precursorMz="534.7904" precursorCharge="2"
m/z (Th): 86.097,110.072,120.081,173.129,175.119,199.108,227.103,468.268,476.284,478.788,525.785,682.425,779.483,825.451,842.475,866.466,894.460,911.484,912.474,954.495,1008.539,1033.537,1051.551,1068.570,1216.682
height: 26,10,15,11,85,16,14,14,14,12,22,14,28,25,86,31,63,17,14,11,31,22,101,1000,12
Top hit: PEAFRGVHR
Reliability: high
Modified residues: none; Calculated monoisotopic mass: 1067.5625 Da; Precursor mass error: +3.5 ppm; Matched intensity: 82%; Bonds covered: 3 of 8; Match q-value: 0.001; Protein match: Chloride intracellular channel protein 1 (CLIC1, O00299); Protein positions: 200-208; Organism: Homo sapiens; Neutral mass: 1067.566 Da
Peak annotations:
- imm H, 110.072
- imm F, 120.081
- y1, 175.119
- a2, 199.108
- b2, 227.103
- y4, 468.268
- precursor-H2O++, 525.785
- y7-NH3, 825.451
- y7, 842.475
- a8, 866.466
- b8, 894.460
- y8-NH3, 954.495
- precursor, 1068.570

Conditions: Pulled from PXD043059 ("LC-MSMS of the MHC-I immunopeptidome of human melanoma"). The sample under study is from Homo sapiens. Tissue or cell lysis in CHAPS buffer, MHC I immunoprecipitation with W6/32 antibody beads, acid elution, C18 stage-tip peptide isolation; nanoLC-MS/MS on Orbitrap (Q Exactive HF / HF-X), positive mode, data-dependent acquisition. Conditions of this sample: extract: MHC class I immunoprecipitated peptides. The peptides went into the measurement without being digested by a protease.